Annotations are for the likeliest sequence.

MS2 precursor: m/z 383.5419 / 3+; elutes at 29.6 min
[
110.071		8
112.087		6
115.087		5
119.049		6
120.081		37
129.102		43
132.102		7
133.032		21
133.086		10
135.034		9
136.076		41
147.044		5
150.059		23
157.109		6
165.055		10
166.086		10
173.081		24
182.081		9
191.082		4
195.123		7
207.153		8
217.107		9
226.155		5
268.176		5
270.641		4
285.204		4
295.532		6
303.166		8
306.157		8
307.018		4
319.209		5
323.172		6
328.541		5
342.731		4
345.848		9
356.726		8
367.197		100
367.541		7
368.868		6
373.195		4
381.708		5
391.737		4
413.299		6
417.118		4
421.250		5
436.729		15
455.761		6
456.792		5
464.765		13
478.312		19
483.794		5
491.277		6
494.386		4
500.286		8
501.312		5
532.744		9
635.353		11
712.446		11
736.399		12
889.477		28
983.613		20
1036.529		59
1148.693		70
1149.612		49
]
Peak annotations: y1 +M 150.059, b2 +RK 285.204, b3 +K 413.299, b3(2+) 207.153, b6 +DAL 712.446, b6(2+) 356.726, b7(2+) +E 421.250, b8(2+) +S 464.765, b9(2+) +A 500.286, b2-NH3 268.176, b8-H2O(2+) 455.761, b9-H2O(2+) 491.277, immonium R-NH3 112.087
Possible peptides:
1) RKKDALESAM (0.90)
Calculated monoisotopic mass: 1147.6019 Da; Precursor error: +1.7 ppm; Explained intensity: 12%; Backbone bonds with an ion: 6 of 9; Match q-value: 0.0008; Protein match: Protein transport protein Sec16A (SEC16A, O15027); Species: Homo sapiens; Observed mass: 1147.604 Da

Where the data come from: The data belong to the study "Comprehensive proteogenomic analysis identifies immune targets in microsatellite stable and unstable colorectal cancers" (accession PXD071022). The sample was prepared from Homo sapiens. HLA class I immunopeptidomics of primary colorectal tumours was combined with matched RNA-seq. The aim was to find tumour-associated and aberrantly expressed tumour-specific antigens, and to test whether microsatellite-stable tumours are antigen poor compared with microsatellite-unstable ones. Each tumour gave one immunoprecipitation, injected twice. Sample details: material: primary tumor tissue (colon); clinical group: colorectal adenocarcinoma; extract: HLA class I peptides (W6/32 immunoprecipitation). The experiment did not involve protease digestion of the sample. Which instrument? Orbitrap Ascend.